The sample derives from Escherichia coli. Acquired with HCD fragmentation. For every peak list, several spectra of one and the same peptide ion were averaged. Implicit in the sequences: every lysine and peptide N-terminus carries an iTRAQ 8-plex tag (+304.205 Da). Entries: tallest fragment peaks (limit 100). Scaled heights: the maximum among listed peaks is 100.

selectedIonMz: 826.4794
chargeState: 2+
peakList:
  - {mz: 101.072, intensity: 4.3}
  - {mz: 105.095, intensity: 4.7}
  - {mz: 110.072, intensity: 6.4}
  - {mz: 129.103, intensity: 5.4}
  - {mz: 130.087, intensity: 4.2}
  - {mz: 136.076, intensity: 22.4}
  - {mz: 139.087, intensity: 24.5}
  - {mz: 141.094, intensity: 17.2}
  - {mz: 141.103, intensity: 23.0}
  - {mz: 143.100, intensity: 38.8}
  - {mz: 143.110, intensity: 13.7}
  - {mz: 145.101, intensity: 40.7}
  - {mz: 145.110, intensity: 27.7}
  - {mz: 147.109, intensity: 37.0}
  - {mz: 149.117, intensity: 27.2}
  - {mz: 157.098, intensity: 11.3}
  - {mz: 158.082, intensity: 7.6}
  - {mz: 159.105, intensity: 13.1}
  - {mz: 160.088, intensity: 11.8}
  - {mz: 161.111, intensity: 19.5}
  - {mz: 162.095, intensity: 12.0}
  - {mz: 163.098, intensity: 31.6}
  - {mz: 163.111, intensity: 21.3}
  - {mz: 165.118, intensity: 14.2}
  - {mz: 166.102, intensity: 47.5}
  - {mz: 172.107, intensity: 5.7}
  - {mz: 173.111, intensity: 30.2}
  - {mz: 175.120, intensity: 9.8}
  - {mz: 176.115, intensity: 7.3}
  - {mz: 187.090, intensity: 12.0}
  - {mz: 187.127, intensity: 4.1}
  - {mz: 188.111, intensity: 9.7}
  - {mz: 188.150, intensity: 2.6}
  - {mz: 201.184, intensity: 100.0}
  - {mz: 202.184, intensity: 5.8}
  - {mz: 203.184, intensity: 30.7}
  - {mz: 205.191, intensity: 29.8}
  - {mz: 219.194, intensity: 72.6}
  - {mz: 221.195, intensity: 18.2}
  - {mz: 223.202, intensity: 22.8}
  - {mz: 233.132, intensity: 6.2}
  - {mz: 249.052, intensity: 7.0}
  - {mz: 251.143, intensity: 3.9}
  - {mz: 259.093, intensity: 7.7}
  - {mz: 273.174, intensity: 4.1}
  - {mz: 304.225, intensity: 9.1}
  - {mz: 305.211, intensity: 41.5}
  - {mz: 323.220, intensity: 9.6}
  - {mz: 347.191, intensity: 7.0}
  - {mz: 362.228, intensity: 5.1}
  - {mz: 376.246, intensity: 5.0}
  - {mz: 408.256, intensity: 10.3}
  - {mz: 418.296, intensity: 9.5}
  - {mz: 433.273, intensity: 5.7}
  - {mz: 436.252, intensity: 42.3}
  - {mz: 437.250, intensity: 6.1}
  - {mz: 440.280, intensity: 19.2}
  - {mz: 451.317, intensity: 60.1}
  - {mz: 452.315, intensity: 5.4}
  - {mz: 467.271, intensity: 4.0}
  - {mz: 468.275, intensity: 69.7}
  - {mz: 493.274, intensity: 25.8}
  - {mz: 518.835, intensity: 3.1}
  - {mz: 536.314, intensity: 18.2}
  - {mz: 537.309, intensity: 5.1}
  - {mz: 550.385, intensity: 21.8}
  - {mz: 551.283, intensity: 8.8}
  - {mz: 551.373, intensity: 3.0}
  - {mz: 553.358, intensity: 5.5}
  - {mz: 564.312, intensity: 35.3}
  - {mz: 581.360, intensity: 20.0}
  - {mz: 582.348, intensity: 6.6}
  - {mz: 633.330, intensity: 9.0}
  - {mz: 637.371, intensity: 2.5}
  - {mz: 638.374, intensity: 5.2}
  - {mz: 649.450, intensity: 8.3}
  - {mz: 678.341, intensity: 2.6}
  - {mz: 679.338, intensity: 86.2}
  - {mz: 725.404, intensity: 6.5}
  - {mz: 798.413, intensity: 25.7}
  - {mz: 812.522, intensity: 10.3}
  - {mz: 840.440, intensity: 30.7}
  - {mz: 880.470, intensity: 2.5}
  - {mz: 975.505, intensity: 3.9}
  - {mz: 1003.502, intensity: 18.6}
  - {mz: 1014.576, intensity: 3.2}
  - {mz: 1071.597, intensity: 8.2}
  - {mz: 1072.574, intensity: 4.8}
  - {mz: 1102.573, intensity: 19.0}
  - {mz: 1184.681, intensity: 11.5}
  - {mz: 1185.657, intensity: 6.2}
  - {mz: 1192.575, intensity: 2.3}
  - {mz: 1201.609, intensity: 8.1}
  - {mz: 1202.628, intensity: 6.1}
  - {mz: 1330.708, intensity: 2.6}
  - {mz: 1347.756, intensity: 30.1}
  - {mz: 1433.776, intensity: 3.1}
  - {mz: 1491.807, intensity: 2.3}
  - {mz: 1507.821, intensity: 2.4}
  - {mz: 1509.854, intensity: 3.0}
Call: YLGSDYVVK
Confidence in the match: 99%
Calculated mass: 1650.9442 Da
Explained intensity: 23%
Protein match: DNA topoisomerase 1 (topA, P06612)
Protein positions: 20-28
Organism: Escherichia coli
Residues whose order the peaks leave open: none
Identified fragments: 451.317 y1, 550.385 y2, 649.450 y3, 812.522 y4, 1014.576 y6, 1071.597 y7, 1184.681 y8, 468.275 b1, 581.360 b2, 638.374 b3, 725.404 b4, 840.440 b5, 1003.502 b6, 1102.573 b7, 440.280 a1, 553.358 a2, 975.505 a6, 136.076 Y immonium, 305.211 cleaved tag, 452.315 y1 iso1